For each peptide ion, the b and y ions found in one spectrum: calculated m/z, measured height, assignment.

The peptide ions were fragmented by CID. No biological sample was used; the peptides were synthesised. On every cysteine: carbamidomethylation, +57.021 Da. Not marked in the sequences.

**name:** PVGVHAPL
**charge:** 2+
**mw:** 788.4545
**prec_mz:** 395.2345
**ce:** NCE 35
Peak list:
mz = 132.1019; ab = 50; ann = y1,
mz = 197.1284; ab = 230; ann = b2,
mz = 219.1290; ab = 20; ann = y4^2,
mz = 229.1547; ab = 999; ann = y2,
mz = 245.6423; ab = 30; ann = b5^2,
mz = 254.1499; ab = 20; ann = b3,
mz = 281.1608; ab = 50; ann = b6^2,
mz = 300.1918; ab = 210; ann = y3,
mz = 329.6872; ab = 130; ann = b7^2,
mz = 346.7081; ab = 30; ann = y7^2,
mz = 353.2183; ab = 50; ann = b4,
mz = 437.2507; ab = 20; ann = y4,
mz = 490.2773; ab = 210; ann = b5,
mz = 536.3191; ab = 40; ann = y5,
mz = 561.3143; ab = 929; ann = b6,
mz = 593.3406; ab = 619; ann = y6,
mz = 658.3671; ab = 50; ann = b7,
mz = 692.4090; ab = 70; ann = y7

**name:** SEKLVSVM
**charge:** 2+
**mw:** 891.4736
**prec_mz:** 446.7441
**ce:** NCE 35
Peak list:
mz = 150.0583; ab = 420; ann = y1,
mz = 217.0819; ab = 110; ann = b2,
mz = 249.1267; ab = 110; ann = y2,
mz = 279.1683; ab = 30; ann = b5^2,
mz = 322.6843; ab = 10; ann = b6^2,
mz = 336.1588; ab = 260; ann = y3,
mz = 345.1768; ab = 30; ann = b3,
mz = 372.2185; ab = 120; ann = b7^2,
mz = 403.2280; ab = 50; ann = y7^2,
mz = 435.2272; ab = 130; ann = y4,
mz = 458.2609; ab = 50; ann = b4,
mz = 548.3112; ab = 30; ann = y5,
mz = 557.3293; ab = 529; ann = b5,
mz = 644.3614; ab = 140; ann = b6,
mz = 676.4062; ab = 280; ann = y6,
mz = 743.4298; ab = 999; ann = b7

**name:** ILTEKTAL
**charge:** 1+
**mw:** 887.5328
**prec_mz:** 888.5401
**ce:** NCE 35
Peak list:
mz = 328.2231; ab = 20; ann = b3,
mz = 432.2816; ab = 90; ann = y4,
mz = 457.2657; ab = 150; ann = b4,
mz = 561.3243; ab = 80; ann = y5,
mz = 585.3607; ab = 300; ann = b5,
mz = 662.3719; ab = 160; ann = y6,
mz = 686.4083; ab = 719; ann = b6,
mz = 757.4454; ab = 999; ann = b7,
mz = 775.4560; ab = 50; ann = y7

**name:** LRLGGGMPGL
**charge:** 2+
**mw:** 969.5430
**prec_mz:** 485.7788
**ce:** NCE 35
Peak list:
mz = 270.1924; ab = 20; ann = b2,
mz = 286.1761; ab = 749; ann = y3,
mz = 383.2765; ab = 20; ann = b3,
mz = 391.7207; ab = 60; ann = b8^2,
mz = 420.2314; ab = 100; ann = b9^2,
mz = 429.2367; ab = 20; ann = y9^2,
mz = 440.2980; ab = 10; ann = b4,
mz = 554.3409; ab = 10; ann = b6,
mz = 685.3814; ab = 999; ann = b7,
mz = 701.3651; ab = 30; ann = y8,
mz = 839.4556; ab = 40; ann = b9

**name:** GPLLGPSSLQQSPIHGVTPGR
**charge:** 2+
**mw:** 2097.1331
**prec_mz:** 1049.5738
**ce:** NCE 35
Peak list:
mz = 329.1932; ab = 200; ann = y3,
mz = 381.2496; ab = 30; ann = b4,
mz = 430.2408; ab = 420; ann = y4,
mz = 438.2711; ab = 30; ann = b5,
mz = 529.3093; ab = 50; ann = y5,
mz = 535.3239; ab = 20; ann = b6,
mz = 586.3307; ab = 699; ann = y6,
mz = 622.3559; ab = 40; ann = b7,
mz = 638.8415; ab = 30; ann = y12^2,
mz = 695.3835; ab = 40; ann = y13^2,
mz = 709.3879; ab = 30; ann = b8,
mz = 723.3896; ab = 629; ann = y7,
mz = 738.8995; ab = 60; ann = y14^2,
mz = 782.4155; ab = 30; ann = y15^2,
mz = 785.4229; ab = 30; ann = b16^2,
mz = 822.4720; ab = 100; ann = b9,
mz = 830.9419; ab = 500; ann = y16^2,
mz = 834.9570; ab = 10; ann = b17^2,
mz = 836.4737; ab = 60; ann = y8,
mz = 859.4526; ab = 839; ann = y17^2,
mz = 885.4809; ab = 20; ann = b18^2,
mz = 915.9947; ab = 789; ann = y18^2,
mz = 933.5265; ab = 999; ann = y9,
mz = 950.5306; ab = 120; ann = b10,
mz = 962.5180; ab = 20; ann = b20^2,
mz = 972.5367; ab = 240; ann = y19^2,
mz = 1020.5585; ab = 669; ann = y10,
mz = 1078.5891; ab = 100; ann = b11,
mz = 1148.6171; ab = 440; ann = y11,
mz = 1165.6212; ab = 220; ann = b12,
mz = 1262.6740; ab = 10; ann = b13,
mz = 1276.6757; ab = 390; ann = y12,
mz = 1375.7579; ab = 210; ann = b14,
mz = 1389.7598; ab = 250; ann = y13,
mz = 1476.7917; ab = 170; ann = y14,
mz = 1512.8169; ab = 569; ann = b15,
mz = 1563.8237; ab = 40; ann = y15,
mz = 1569.8384; ab = 60; ann = b16,
mz = 1660.8766; ab = 270; ann = y16,
mz = 1668.9067; ab = 480; ann = b17,
mz = 1717.8979; ab = 280; ann = y17,
mz = 1769.9545; ab = 270; ann = b18,
mz = 1830.9821; ab = 30; ann = y18,
mz = 1924.0287; ab = 30; ann = b20

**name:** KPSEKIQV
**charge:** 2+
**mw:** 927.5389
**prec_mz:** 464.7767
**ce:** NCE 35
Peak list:
mz = 226.1550; ab = 207; ann = b2,
mz = 246.1448; ab = 69; ann = y2,
mz = 359.2289; ab = 69; ann = y3,
mz = 400.7292; ab = 723; ann = y7^2,
mz = 406.2372; ab = 138; ann = b7^2,
mz = 442.2296; ab = 448; ann = b4,
mz = 487.3239; ab = 34; ann = y4,
mz = 570.3246; ab = 138; ann = b5,
mz = 616.3665; ab = 34; ann = y5,
mz = 683.4086; ab = 276; ann = b6,
mz = 703.3985; ab = 310; ann = y6,
mz = 800.4512; ab = 999; ann = y7

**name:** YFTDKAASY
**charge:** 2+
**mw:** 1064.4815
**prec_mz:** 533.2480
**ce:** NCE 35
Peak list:
mz = 182.0812; ab = 100; ann = y1,
mz = 269.1132; ab = 133; ann = y2,
mz = 311.1390; ab = 333; ann = b2,
mz = 412.1867; ab = 50; ann = b3,
mz = 442.7111; ab = 50; ann = b8^2,
mz = 654.3093; ab = 83; ann = y6,
mz = 655.3086; ab = 33; ann = b5,
mz = 726.3457; ab = 33; ann = b6,
mz = 755.3570; ab = 999; ann = y7,
mz = 797.3828; ab = 216; ann = b7,
mz = 884.4149; ab = 200; ann = b8,
mz = 902.4254; ab = 33; ann = y8

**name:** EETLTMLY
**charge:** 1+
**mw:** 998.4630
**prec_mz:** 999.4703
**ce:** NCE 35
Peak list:
mz = 360.1401; ab = 41; ann = b3,
mz = 426.2057; ab = 27; ann = y3,
mz = 473.2242; ab = 41; ann = b4,
mz = 574.2719; ab = 150; ann = b5,
mz = 640.3375; ab = 41; ann = y5,
mz = 705.3124; ab = 506; ann = b6,
mz = 818.3964; ab = 999; ann = b7

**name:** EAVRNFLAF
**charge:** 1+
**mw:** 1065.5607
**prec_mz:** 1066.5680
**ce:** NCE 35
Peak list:
mz = 456.2565; ab = 180; ann = b4,
mz = 497.2758; ab = 20; ann = y4,
mz = 570.2994; ab = 100; ann = b5,
mz = 611.3188; ab = 20; ann = y5,
mz = 717.3679; ab = 100; ann = b6,
mz = 767.4199; ab = 130; ann = y6,
mz = 830.4519; ab = 230; ann = b7,
mz = 866.4883; ab = 100; ann = y7,
mz = 901.4890; ab = 809; ann = b8,
mz = 937.5254; ab = 999; ann = y8

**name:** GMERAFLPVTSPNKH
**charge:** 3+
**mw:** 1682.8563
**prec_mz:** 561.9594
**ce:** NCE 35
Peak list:
mz = 189.0692; ab = 64; ann = b2,
mz = 248.1373; ab = 42; ann = y4^2,
mz = 284.1717; ab = 64; ann = y2,
mz = 291.6534; ab = 64; ann = y5^2,
mz = 318.1118; ab = 42; ann = b3,
mz = 342.1772; ab = 106; ann = y6^2,
mz = 403.2049; ab = 149; ann = b7^2,
mz = 440.2378; ab = 765; ann = y8^2,
mz = 451.7313; ab = 468; ann = b8^2,
mz = 474.2129; ab = 42; ann = b4,
mz = 495.2674; ab = 340; ann = y4,
mz = 496.7798; ab = 191; ann = y9^2,
mz = 501.2655; ab = 149; ann = b9^2,
mz = 545.2501; ab = 170; ann = b5,
mz = 551.7893; ab = 106; ann = b10^2,
mz = 582.2994; ab = 170; ann = y5,
mz = 595.3054; ab = 42; ann = b11^2,
mz = 683.3471; ab = 659; ann = y6,
mz = 683.8831; ab = 255; ann = y12^2,
mz = 692.3185; ab = 191; ann = b6,
mz = 748.4044; ab = 64; ann = y13^2,
mz = 764.9007; ab = 42; ann = b14^2,
mz = 782.4155; ab = 128; ann = y7,
mz = 805.4025; ab = 999; ann = b7,
mz = 879.4683; ab = 298; ann = y8,
mz = 1001.5237; ab = 128; ann = b9,
mz = 1102.5714; ab = 42; ann = b10,
mz = 1189.6034; ab = 42; ann = b11

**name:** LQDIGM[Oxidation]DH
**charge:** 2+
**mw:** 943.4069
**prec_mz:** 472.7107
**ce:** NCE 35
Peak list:
mz = 156.0768; ab = 30; ann = y1,
mz = 242.1499; ab = 350; ann = b2,
mz = 271.1037; ab = 30; ann = y2,
mz = 357.1768; ab = 180; ann = b3,
mz = 416.1687; ab = 130; ann = y7^2,
mz = 418.1391; ab = 30; ann = y3,
mz = 588.2446; ab = 150; ann = y5,
mz = 703.2715; ab = 999; ann = y6,
mz = 789.3447; ab = 20; ann = b7,
mz = 831.3301; ab = 20; ann = y7